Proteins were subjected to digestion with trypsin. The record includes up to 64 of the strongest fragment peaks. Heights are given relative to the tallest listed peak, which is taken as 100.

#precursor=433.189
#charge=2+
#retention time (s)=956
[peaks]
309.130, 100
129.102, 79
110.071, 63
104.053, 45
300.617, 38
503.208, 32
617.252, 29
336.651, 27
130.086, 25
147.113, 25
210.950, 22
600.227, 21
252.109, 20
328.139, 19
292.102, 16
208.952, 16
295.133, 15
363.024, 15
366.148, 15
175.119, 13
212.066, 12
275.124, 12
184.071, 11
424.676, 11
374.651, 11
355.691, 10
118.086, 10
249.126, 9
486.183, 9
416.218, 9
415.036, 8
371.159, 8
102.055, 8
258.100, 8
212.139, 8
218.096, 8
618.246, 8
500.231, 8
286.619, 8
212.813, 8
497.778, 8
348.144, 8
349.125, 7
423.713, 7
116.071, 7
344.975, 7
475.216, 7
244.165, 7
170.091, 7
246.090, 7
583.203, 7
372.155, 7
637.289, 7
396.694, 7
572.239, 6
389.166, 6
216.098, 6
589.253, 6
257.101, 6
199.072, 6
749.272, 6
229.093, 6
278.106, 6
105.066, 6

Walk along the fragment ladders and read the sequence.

The neutral mass is 864.363 Da for the 2+ precursor at m/z 433.189.

y ladder (C-terminus first), start = water + proton (19.018):
y1 118.086: +99.068 = V
y2 249.126: +131.040 = M
y4 500.231: +251.105 = a mass that would fit H + N
y5 637.289: +137.058 = H
From the end of the y ladder to the whole peptide (MH+): 228.08 = a mass that would fit M + P, or N + N

b-ion series, N-terminus onward, starting at 1.007 (a proton):
b2 229.093: +228.086 = a mass that would fit M + P, or N + N
b3 366.148: +137.055 = H
b4 503.208: +137.060 = H
b5 617.252: +114.044 = N
Gap from the last b ion to MH+ - H2O: 230.11 = a mass that would fit E + T, or M + V

Sequence with mass gaps: {228.086}HHNMV.

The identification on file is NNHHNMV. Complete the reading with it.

228.086 = NN (calculated 228.086)
Peptide mass: 864.366 Da (calculated).

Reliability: 0.99
Labelled peaks: 104.053 [immonium M], 110.071 [immonium H], 118.086 [y1], 212.066 [b2-NH3], 218.096 [int(NM-CO)], 229.093 [b2], 246.090 [int(NM)], 249.126 [y2], 252.109 [b4++], 275.124 [int(HH)], 300.617 [b5-NH3++], 309.130 [b5++], 348.144 [b3-H2O], 349.125 [b3-NH3], 366.148 [b3], 374.651 [b6++], 389.166 [int(NHH)], 424.676 [parent-NH3++], 475.216 [a4], 486.183 [b4-NH3], 500.231 [y4], 503.208 [b4], 600.227 [b5-NH3], 617.252 [b5], 637.289 [y5]